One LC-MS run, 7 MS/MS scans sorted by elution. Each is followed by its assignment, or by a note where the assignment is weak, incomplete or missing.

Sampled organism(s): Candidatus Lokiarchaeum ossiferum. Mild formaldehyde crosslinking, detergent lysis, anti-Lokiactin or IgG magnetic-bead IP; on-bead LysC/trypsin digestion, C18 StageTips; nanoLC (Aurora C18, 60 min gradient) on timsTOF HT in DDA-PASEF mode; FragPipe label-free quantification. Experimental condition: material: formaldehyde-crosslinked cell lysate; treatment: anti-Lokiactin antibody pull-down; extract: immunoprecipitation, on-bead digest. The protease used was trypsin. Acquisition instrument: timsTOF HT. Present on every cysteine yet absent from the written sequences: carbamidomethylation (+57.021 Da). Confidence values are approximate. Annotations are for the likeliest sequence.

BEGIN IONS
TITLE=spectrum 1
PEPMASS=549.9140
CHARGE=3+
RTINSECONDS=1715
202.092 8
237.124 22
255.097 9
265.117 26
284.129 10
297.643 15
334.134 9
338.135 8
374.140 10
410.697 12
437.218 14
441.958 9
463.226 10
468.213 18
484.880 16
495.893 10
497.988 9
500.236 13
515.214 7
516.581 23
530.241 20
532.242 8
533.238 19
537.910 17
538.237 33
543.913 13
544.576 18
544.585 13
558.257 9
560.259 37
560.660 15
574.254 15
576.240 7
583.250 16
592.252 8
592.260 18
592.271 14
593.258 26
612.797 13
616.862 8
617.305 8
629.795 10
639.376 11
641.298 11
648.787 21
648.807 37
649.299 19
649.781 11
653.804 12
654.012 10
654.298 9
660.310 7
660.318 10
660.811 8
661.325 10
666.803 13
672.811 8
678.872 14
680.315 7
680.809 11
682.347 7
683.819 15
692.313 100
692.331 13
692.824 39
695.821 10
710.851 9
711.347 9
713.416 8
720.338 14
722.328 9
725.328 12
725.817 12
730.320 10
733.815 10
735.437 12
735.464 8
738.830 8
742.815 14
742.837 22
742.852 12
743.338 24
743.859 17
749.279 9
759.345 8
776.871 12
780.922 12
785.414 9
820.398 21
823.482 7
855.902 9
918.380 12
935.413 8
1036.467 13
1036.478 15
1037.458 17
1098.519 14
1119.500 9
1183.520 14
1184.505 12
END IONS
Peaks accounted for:
* 237.12 = a2
* 265.12 = b2
* 334.13 = b3-H2O
* 410.70 = y6 2+
* 468.21 = y7 2+
* 543.91 = precursor-H2O 3+
* 560.26 = y9-CH4SO 2+
* 583.25 = y9-H2O 2+
* 592.25 = y9 2+
* 648.81 = y10 2+
* 660.31 = y11-CH4SO 2+
* 660.81 = y11-CH4SO 2+ iso1
* 692.31 = y11 2+
* 742.84 = y12 2+
* 743.34 = y12 2+ iso1
* 820.40 = y6
* 918.38 = y7-NH3
* 935.41 = y7
* 1036.47 = y8
* 1119.50 = y9-CH4SO
* 1183.52 = y9
Candidate peptides: {"YTSIM[+15.9949]TDVEH[+15.9949]YTR": "likely"}

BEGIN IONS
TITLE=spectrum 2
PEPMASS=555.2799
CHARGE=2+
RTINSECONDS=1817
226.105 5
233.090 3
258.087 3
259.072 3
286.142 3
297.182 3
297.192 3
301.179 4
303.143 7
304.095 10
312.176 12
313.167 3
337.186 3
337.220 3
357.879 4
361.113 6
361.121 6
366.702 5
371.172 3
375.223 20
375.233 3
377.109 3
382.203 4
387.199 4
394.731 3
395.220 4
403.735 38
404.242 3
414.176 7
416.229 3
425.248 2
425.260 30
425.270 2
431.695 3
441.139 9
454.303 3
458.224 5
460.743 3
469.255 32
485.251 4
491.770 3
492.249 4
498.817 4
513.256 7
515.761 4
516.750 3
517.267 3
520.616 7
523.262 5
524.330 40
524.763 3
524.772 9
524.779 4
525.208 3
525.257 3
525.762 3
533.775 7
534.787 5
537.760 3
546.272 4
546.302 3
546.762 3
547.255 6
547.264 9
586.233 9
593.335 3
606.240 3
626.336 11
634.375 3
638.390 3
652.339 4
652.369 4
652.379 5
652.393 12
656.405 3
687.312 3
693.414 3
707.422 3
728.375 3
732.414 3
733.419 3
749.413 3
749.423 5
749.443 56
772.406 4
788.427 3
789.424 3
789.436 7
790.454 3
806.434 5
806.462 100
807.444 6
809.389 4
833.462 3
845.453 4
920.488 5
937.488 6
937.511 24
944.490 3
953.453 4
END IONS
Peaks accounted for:
* 304.10 = b2
* 312.18 = y2
* 361.12 = b3
* 375.22 = y6 2+
* 395.22 = y7-NH3 2+
* 403.74 = y7 2+
* 425.26 = y3
* 460.74 = y8-NH3 2+
* 469.26 = y8 2+
* 524.33 = y4
* 546.27 = precursor-H2O 2+
* 546.76 = precursor-NH3 2+
* 586.23 = b5
* 652.39 = y5
* 732.41 = y6-NH3
* 749.44 = y6
* 789.44 = y7-NH3
* 806.46 = y7
* 920.49 = y8-NH3
* 937.51 = y8
Candidate peptides: {"[+43.0058]-EMGPQVIHR": "probable"}
Modified residues: carbamylation on the N-terminus
Molecular formula: C46H76N16O14S
Calculated monoisotopic mass: 1108.5448 Da
Protein's organism: Candidatus Lokiarchaeum

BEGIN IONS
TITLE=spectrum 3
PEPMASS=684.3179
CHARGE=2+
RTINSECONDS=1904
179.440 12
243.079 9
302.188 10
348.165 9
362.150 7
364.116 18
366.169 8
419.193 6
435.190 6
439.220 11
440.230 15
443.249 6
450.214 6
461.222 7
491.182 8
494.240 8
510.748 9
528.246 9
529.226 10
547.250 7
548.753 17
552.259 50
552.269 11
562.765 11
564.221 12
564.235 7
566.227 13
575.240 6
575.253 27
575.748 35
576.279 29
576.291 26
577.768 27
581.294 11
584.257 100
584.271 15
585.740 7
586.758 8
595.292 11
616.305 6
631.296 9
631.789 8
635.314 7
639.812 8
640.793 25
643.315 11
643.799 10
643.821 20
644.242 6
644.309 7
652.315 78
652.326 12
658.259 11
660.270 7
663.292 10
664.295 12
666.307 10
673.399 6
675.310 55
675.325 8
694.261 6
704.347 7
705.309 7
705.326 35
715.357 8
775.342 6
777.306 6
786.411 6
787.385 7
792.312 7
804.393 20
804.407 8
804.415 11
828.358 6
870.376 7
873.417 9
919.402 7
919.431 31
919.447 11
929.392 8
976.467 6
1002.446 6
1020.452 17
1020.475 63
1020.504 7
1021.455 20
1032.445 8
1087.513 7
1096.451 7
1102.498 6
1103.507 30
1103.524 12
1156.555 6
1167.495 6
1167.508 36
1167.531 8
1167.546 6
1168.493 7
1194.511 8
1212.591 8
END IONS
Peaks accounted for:
* 348.17 = b3
* 364.12 = M[+15.9949]TD internal
* 510.75 = y8 2+
* 552.26 = y9-CH4SO 2+
* 564.24 = b5
* 575.25 = y9-H2O 2+
* 575.75 = y9-NH3 2+
* 576.29 = y4
* 584.26 = y9 2+
* 631.79 = y10-H2O 2+
* 640.79 = y10 2+
* 652.32 = precursor-CH4SO 2+
* 663.29 = b6
* 675.31 = precursor-H2O 2+
* 705.33 = y5
* 787.39 = y6-NH3
* 804.39 = y6
* 919.43 = y7
* 929.39 = b8
* 1002.45 = y8-H2O
* 1020.48 = y8
* 1103.51 = y9-CH4SO
* 1167.51 = y9
Candidate peptides: {"SIM[+15.9949]TDVEHYTR": "confident"}
Modified residues: oxidation on M3
Molecular formula: C57H90N16O21S
Calculated monoisotopic mass: 1366.6187 Da
Protein's organism: Candidatus Lokiarchaeum

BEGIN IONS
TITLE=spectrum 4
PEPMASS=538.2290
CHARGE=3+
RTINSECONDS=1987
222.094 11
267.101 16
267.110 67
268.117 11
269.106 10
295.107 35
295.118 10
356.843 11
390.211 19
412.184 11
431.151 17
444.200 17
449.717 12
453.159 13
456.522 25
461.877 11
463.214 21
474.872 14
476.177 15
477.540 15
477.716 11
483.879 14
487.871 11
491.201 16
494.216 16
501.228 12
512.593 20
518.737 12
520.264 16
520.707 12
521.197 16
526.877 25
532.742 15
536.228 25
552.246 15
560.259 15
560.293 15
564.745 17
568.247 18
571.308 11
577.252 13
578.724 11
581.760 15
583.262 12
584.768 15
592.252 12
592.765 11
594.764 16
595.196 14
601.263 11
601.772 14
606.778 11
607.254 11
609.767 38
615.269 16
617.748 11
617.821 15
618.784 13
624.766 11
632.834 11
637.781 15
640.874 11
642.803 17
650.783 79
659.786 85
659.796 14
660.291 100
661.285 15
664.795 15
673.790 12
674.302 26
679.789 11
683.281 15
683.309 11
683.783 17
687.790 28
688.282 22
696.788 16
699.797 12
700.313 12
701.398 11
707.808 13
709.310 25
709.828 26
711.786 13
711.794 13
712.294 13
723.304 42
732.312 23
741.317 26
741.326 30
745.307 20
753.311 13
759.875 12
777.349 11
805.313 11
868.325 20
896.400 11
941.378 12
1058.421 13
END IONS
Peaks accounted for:
* 295.11 = b2
* 501.23 = b8 2+
* 520.71 = y10-H2O 2+
* 577.25 = y11-H2O 2+
* 609.77 = b10 2+
* 650.78 = y12-H2O 2+
* 659.79 = y12 2+
* 660.29 = y12 2+ iso1
* 683.28 = b11 2+
* 683.78 = b11 2+ iso1
* 711.79 = b12 2+
* 712.29 = b12 2+ iso1
* 732.31 = y13-H2O 2+
* 741.32 = y13 2+
* 753.31 = b13-H2O 2+
* 868.33 = y8-H2O
* 1058.42 = y10
Candidate peptides: {"MYFLTAHHCGM[+15.9949]GTA": "probable"}
Modified residues: oxidation on M11
Molecular formula: C69H101N19O20S3
Calculated monoisotopic mass: 1611.6632 Da
Protein's organism: Achromobacter lyticus

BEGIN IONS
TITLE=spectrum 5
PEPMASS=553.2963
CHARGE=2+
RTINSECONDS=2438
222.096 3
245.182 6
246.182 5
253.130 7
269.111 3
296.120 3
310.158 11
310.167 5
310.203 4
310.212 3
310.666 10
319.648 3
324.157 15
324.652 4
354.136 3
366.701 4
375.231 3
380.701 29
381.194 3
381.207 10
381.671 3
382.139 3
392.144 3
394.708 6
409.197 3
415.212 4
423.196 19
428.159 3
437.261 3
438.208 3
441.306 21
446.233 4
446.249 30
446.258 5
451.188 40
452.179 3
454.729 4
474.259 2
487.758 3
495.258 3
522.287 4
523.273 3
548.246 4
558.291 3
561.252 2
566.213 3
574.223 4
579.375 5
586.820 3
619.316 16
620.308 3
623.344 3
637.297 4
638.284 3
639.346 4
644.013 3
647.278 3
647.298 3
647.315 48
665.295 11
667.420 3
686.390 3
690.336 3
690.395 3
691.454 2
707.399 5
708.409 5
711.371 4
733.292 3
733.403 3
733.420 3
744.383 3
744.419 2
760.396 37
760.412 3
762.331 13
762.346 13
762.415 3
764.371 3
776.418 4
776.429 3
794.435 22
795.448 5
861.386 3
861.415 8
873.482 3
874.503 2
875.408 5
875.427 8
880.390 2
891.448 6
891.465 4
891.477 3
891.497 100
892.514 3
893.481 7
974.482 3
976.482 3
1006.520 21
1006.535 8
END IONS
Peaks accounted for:
* 245.18 = y2
* 310.21 = PVL internal
* 381.67 = b7 2+
* 441.31 = y4
* 446.25 = y8 2+
* 487.76 = b9 2+
* 548.25 = PSEHP internal
* 637.30 = a6
* 647.28 = b6-H2O
* 647.32 = PSEHPV internal
* 665.30 = b6
* 707.40 = y6
* 762.35 = b7
* 776.43 = y7-H2O
* 794.44 = y7
* 861.42 = b8
* 873.48 = y8-H2O
* 891.50 = y8
* 974.48 = b9
* 1006.52 = y9
Candidate peptides: {"VDPSEHPVLL": "confident"}
Modified residues: none
Molecular formula: C50H80N12O16
Calculated monoisotopic mass: 1104.5815 Da
Protein's organism: Candidatus Lokiarchaeum

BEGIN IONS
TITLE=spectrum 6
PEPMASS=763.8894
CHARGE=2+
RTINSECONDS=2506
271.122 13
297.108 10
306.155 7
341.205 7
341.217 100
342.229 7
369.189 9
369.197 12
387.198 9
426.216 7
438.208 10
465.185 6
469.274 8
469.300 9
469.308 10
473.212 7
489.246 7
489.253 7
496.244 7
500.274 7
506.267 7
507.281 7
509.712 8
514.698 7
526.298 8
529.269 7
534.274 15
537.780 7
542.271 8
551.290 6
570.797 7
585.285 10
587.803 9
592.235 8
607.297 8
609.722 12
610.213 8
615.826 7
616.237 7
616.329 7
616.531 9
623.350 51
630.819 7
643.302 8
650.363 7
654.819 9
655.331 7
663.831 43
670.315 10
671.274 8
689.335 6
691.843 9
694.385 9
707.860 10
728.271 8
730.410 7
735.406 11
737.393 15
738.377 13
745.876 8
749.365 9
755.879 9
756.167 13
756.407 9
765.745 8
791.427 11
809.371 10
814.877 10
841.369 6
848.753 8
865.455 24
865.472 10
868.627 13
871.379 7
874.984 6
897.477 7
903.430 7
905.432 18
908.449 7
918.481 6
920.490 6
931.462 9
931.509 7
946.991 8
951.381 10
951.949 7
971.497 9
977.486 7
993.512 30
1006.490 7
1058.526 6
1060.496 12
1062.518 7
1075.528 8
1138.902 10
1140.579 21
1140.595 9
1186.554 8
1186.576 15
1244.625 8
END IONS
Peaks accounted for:
* 341.22 = y3
* 369.19 = b3-H2O
* 369.20 = y7 2+
* 387.20 = b3
* 469.27 = y4
* 526.30 = y5
* 534.27 = b4
* 570.80 = y10 2+
* 623.35 = y6
* 655.33 = y11-NH3 2+
* 663.83 = y11 2+
* 737.39 = y7
* 865.46 = y8
* 993.51 = y9
* 1058.53 = b9
* 1140.58 = y10
* 1186.55 = b10
Candidate peptides: {"LSWFQQNPGQPPK": "likely"}

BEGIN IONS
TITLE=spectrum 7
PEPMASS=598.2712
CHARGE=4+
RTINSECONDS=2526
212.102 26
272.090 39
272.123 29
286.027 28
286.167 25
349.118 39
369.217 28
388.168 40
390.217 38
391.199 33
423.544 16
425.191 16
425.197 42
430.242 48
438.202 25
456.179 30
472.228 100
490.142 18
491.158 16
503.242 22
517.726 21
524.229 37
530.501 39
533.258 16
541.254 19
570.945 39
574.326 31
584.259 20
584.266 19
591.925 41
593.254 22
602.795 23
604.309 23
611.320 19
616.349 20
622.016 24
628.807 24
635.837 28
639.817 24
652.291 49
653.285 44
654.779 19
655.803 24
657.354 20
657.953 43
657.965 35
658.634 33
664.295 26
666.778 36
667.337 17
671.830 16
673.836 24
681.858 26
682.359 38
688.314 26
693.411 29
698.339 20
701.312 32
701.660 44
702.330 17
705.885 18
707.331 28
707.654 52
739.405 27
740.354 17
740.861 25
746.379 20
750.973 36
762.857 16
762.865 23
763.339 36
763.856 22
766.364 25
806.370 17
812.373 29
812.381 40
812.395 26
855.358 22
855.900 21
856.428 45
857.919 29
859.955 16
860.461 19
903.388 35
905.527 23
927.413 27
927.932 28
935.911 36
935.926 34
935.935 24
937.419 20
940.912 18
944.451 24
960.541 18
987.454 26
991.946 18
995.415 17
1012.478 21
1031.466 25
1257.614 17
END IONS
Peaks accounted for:
* 272.12 = b3
* 472.23 = y7 2+
* 570.95 = y14 3+
* 628.81 = y10 2+
* 657.97 = y16 3+
* 762.86 = y12 2+
* 806.37 = y6
* 812.40 = y13 2+
* 855.90 = y14 2+
* 927.41 = y15-NH3 2+
* 935.93 = y15 2+
Candidate peptides: {"GDVFTCSVMHEALHNH[+15.9949]YTQK": "unlikely", "GDVFTCSVMHEALH[+15.9949]NHYTQK": "unlikely"}